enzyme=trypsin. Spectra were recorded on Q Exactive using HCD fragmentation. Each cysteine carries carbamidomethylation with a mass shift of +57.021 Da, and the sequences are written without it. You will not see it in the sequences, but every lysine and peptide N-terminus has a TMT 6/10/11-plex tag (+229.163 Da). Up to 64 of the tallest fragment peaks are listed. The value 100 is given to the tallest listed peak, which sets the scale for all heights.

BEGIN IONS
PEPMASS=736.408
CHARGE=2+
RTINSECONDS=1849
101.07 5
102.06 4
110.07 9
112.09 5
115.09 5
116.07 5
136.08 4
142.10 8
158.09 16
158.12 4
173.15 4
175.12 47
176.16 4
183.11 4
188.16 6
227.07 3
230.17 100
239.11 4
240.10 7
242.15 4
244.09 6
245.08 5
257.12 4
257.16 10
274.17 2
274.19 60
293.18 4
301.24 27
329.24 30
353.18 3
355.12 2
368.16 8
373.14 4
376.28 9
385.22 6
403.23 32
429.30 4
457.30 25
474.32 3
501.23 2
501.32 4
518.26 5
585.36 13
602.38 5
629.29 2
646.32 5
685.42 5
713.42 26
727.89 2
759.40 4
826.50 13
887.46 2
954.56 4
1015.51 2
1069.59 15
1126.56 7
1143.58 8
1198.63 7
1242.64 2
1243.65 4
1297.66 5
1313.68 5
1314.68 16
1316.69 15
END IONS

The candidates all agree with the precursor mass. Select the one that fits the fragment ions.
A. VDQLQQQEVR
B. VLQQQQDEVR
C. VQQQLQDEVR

VQQQLQDEVR, labeled C. b and y ions that find a matching peak: 8 for A, 11 for B and 17 for C.

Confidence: firm
Annotation: 101.07 immonium Q, 102.06 immonium E, 112.09 immonium R-17, 158.09 y1-17, 175.12 y1, 227.07 internal-DE-18, 230.17 tag ion, 242.15 internal-QL, 244.09 internal-QD, 245.08 internal-DE, 257.12 internal-QQ, 257.16 y2-17, 274.19 y2, 301.24 a1, 329.24 b1, 355.12 internal-QDE-18, 373.14 internal-QDE, 385.22 y3-18, 403.23 y3, 429.30 a2, 457.30 b2, 501.23 y4-17, 518.26 y4, 585.36 b3, 629.29 y5-17, 646.32 y5, 685.42 a4, 713.42 b4, 727.89 precursor-17^2, 759.40 y6, 826.50 b5, 887.46 y7, 954.56 b6, 1015.51 y8, 1069.59 b7, 1126.56 y9-17, 1143.58 y9, 1198.63 b8